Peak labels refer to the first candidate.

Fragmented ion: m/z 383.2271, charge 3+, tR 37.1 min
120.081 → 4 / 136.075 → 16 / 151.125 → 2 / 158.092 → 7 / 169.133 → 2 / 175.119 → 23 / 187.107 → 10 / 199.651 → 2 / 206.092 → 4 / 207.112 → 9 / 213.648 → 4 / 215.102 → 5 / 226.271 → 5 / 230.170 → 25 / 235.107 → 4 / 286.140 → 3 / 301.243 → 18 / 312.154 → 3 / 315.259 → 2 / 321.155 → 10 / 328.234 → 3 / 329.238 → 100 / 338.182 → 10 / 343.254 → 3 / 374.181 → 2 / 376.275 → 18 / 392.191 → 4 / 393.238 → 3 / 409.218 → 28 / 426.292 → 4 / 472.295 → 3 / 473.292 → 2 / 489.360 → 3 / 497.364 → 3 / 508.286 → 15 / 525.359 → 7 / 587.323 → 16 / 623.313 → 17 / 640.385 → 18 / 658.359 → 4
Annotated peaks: 136.075 imm Y; 158.092 y1-NH3; 175.119 y1; 187.107 internal VD-CO; 207.112 internal AY-CO; 215.102 internal VD; 230.170 cleaved tag; 235.107 internal AY; 286.140 internal DVA; 301.243 a1; 312.154 internal PVD; 321.155 y2-NH3; 329.238 b1; 338.182 y2; 392.191 y3-NH3; 409.218 y3; 426.292 b2; 497.364 a3; 508.286 y4; 525.359 b3; 623.313 y5; 640.385 b4
Candidate: [TMT6plex]-VPVDVAYR - 99%
Mods: a TMT 6/10/11-plex tag on the N-terminus; Elemental formula: C50[13C]4H87N12[15N]O14; Calculated monoisotopic mass: 1146.6600 Da; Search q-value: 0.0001; Precursor neutral mass: 1146.659 Da; Residues the ladder does not order: none

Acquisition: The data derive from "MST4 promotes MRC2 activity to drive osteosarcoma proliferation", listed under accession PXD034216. The sample was prepared from Homo sapiens. Conditions of this sample: strain: SaOS-2; material: osteosarcoma cells; tmt mix: MST4 overexpression and empty vector control, three replicates each. Digestion of the proteins employed trypsin. Mass spectrometer Orbitrap Fusion, fragmentation HCD.